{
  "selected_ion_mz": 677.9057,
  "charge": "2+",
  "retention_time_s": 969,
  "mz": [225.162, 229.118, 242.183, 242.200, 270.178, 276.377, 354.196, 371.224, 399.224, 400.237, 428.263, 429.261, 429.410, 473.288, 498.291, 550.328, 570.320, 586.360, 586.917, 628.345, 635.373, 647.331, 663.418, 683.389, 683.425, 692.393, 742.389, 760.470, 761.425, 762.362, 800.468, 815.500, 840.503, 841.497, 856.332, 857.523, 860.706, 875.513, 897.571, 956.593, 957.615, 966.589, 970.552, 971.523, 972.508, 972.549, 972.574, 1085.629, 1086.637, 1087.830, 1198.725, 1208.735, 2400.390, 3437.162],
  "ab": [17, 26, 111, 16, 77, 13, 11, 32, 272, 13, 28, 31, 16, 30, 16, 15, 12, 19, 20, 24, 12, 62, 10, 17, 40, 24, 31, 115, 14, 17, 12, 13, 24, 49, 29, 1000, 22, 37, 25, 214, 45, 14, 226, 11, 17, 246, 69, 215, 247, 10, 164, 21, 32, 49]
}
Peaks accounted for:
229.118 internal EV
242.183 a2+
270.178 b2+
371.224 a3+
399.224 b3+
429.261 y7++
498.291 b4+
550.328 y4+
586.360 internal PIVYL
663.418 y5+
692.393 b6+
760.470 y6+
840.503 y7-NH3+
857.523 y7+
956.593 y8+
1085.629 y9+
1086.637 y9+ isotope
1198.725 y10+
Best match: [Carbamidomethyl]-VLEVPPIVYLR
Confidence: probable, 85%
Modifications: carbamidomethylation on the N-terminus
Chemical formula: C65H107N15O16
Calculated mass: 1353.8020 Da
Precursor error: -3.8 ppm
Backbone bonds with an ion: 7 of 10
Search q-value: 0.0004
Taxon: Mus musculus
Observed mass: 1353.797 Da

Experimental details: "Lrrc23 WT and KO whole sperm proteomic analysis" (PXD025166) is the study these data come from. Organism of origin: Mus musculus. The sample: material: sperm; genotype: wild type; extract: urea lysate, trypsin digest. Protein cleavage by trypsin. Measurements were performed with timsTOF Pro as the instrument.